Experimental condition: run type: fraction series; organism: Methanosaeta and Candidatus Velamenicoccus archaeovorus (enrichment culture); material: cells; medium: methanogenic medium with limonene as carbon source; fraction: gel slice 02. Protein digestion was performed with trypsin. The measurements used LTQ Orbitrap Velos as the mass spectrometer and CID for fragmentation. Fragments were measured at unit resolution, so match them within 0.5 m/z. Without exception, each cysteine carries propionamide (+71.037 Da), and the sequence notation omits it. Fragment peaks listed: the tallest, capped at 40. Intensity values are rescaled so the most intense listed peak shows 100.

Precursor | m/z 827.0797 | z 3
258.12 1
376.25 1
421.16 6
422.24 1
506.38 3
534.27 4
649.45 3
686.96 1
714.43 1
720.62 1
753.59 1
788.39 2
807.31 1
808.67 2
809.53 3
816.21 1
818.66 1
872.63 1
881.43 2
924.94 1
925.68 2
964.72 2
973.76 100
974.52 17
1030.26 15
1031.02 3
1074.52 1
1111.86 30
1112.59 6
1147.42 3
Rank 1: WAYLPSGEGVYVGLDTGADRPQK
Probability: 90%
Mods: none; Chemical formula: C112H167N29O35; Precursor mass error: -0.3 ppm; Explained intensity: 76%; Cleavages seen: 6 of 22; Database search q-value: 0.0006; Precursor neutral mass: 2478.217 Da; Order taken from the database: P5-S6, G7-G17, A18-K23
Peaks accounted for: 714.43 y6 | 881.43 y17 2+ | 973.76 y19 2+ | 649.45 y19 3+ | 1030.26 y20 2+ | 1111.86 y21 2+ | 1147.42 y22 2+ | 421.16 b3 | 534.27 b4 | 422.24 b3 13C